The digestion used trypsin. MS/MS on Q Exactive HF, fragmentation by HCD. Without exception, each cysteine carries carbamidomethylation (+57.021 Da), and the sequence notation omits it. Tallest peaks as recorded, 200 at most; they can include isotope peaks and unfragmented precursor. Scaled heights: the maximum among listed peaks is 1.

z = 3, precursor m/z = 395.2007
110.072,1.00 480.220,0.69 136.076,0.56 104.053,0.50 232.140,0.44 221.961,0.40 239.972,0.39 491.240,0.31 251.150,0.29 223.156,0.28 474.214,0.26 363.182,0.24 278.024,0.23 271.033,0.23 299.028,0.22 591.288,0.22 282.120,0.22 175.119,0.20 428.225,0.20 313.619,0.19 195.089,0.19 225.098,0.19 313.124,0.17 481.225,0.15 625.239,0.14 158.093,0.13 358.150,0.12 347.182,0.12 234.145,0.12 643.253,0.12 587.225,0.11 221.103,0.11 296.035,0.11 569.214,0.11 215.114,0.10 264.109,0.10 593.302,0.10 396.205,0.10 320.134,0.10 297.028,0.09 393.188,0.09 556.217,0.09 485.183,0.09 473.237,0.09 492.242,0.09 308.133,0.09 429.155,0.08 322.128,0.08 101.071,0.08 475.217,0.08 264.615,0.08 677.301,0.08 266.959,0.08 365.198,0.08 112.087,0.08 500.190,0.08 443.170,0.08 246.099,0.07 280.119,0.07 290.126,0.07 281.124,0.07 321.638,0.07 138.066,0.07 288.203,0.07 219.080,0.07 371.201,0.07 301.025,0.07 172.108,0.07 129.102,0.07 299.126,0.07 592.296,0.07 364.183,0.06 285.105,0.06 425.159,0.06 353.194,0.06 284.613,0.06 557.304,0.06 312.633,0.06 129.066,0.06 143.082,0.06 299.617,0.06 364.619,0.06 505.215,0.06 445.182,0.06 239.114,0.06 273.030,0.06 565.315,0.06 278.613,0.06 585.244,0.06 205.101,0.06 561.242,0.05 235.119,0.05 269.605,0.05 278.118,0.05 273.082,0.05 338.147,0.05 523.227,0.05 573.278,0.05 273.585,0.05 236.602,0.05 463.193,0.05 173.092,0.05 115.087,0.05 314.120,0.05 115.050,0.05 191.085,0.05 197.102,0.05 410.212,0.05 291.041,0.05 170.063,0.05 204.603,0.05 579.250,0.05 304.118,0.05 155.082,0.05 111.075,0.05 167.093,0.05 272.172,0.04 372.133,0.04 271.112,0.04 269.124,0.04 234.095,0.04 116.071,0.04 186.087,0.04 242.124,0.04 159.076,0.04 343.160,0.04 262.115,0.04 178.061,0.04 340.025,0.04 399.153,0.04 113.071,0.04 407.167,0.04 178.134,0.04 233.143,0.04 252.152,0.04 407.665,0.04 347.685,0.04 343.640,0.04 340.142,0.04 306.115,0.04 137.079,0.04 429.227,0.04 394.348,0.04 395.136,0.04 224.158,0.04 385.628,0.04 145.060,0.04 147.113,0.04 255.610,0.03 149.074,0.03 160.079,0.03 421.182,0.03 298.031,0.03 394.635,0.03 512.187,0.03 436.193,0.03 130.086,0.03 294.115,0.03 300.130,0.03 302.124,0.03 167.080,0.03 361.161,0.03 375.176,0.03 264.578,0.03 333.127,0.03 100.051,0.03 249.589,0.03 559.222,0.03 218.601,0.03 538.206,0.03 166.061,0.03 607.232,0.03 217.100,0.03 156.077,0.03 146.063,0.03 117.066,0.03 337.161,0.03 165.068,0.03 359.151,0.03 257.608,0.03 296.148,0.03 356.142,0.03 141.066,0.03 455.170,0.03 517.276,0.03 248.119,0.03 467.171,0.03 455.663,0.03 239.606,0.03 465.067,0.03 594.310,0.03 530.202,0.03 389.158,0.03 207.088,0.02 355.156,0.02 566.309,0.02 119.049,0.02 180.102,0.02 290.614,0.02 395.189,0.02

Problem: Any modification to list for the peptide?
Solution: No, there is none to report.

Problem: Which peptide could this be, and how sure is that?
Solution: HINDLYGHSK
How sure: 0.99

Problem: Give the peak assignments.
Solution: H immonium 110.072, H immonium M+1 111.075, y1-H2O 129.102, y1-NH3 130.086, Y immonium 136.076, Y immonium M+1 137.079, y1 147.113, a2 223.156, a2 M+1 224.158, y2 234.145, b2 251.150, b2 M+1 252.152, GHS-H2O internal 264.109, GHS internal 282.120, y5(2+) 296.148, IND internal 343.160, b3-H2O 347.182, y3-H2O 353.194, YGH internal 358.150, YGH internal M+1 359.151, y3 371.201, y4-H2O 410.212, y4 428.225, y4 M+1 429.227, YGHS internal 445.182, b4-NH3 463.193, b4 480.220, b4 M+1 481.225, y5-H2O 573.278, y5 591.288, parent(2+) 592.296, b5 593.302, b5 M+1 594.310

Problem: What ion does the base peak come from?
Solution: The signal at m/z 110.072 corresponds to H immonium, namely the immonium ion of histidine.